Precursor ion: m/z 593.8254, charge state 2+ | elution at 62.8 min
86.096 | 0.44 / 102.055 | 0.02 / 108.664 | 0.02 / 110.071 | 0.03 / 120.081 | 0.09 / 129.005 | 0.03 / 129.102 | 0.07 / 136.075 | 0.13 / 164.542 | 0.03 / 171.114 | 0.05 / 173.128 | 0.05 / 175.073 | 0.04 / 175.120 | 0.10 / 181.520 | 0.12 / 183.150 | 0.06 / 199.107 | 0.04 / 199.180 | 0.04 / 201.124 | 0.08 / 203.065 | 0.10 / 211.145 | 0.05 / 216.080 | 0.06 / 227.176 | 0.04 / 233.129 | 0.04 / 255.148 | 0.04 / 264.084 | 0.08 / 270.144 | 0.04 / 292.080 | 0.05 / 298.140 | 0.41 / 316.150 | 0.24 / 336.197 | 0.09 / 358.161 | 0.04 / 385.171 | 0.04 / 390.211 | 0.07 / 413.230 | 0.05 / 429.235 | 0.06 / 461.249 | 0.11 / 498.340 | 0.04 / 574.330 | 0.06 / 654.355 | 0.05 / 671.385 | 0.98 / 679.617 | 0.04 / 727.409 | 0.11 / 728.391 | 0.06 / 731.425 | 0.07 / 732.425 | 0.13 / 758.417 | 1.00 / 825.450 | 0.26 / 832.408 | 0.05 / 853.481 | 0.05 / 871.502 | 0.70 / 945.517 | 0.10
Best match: DSILSPLASQR
Match confidence: confident, 99%
Elemental formula: C50H87N15O18
Error: +0.8 ppm
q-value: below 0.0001
From protein: Uncharacterized protein (TGME49_269290, S8GIN8)
Measured neutral mass: 1185.636 Da
Order not fixed by the main ion series: D1-S2, S9-Q10
Peak labels: imm. L/I = 86.096, int(SI-CO) = 173.128, a(2) = 175.073, y(1) = 175.120, int(PL-CO) = 183.150, int(IL-CO) = 199.180, int(SI) = 201.124, b(2) = 203.065, int(PL) = 211.145, int(IL) = 227.176, b(3)-H2O = 298.140, b(3) = 316.150, y(6)²⁺ = 336.197, y(3) = 390.211, b(4) = 429.235, y(4) = 461.249, y(5) = 574.330, y(6)-NH3 = 654.355, y(6) = 671.385, y(7) = 758.417, y(8)-H2O = 853.481, y(8) = 871.502

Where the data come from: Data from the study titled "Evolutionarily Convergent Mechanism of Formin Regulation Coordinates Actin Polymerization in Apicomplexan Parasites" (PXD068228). The sample under study is from Toxoplasma gondii ME49. The protease used was trypsin. Data were collected on Orbitrap Eclipse.